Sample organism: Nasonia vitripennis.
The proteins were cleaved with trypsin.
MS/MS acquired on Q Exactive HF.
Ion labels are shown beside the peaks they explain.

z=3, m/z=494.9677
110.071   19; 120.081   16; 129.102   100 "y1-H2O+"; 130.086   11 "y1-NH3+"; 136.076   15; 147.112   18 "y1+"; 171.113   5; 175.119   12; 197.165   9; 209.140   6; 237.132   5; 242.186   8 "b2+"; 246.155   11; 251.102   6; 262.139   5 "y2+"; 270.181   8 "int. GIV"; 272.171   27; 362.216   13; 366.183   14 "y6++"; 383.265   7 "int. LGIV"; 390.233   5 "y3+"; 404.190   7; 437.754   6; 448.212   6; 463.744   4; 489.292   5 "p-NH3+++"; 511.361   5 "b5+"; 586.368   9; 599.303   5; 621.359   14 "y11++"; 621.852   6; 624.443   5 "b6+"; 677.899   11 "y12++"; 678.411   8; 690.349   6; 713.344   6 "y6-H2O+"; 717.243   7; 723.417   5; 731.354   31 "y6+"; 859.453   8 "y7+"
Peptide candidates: {"KLGIVLKPEDKDK": 0.99}
Theoretical neutral mass: 1481.8817 Da
Precursor error: -0.3 ppm
Explained intensity: 55%
Cleavages seen: 8 of 12
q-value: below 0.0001